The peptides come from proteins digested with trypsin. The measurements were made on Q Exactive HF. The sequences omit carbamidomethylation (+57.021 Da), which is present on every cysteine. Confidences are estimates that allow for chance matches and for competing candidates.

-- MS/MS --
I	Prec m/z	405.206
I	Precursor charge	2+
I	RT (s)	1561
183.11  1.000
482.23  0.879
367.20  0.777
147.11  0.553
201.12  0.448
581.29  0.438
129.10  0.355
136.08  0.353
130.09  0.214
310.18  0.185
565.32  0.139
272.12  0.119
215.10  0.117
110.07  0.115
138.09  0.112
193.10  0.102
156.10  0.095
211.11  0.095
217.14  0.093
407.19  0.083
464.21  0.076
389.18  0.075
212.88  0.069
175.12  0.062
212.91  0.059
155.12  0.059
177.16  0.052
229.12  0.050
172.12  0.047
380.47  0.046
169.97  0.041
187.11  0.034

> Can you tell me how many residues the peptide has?
7 amino acid residues.

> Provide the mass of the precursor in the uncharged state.
Neutral mass: 808.397 Da; formula: (m/z − 1.00728) × 2.

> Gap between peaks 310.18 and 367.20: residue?
With a residue mass of 57.02, glycine (G) matches the gap of 57.02.

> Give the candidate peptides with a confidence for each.
EVVDGYK
Reliability: very high

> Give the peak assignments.
y1-H2O = 129.10 | y1-NH3 = 130.09 | Imm-Y = 136.08 | y1 = 147.11 | int VD-CO = 187.11 | a2 = 201.12 | b2-H2O = 211.11 | int VD = 215.10 | b2 = 229.12 | int VDG = 272.12 | y2 = 310.18 | y3 = 367.20 | y4-H2O = 464.21 | y4 = 482.23 | y5 = 581.29

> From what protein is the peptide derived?
Small ribosomal subunit protein uS13 (rpsM, P66387, Staphylococcus aureus), residues 58 to 64.

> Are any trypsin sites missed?
The peptide contains none.

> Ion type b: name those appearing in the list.
b2.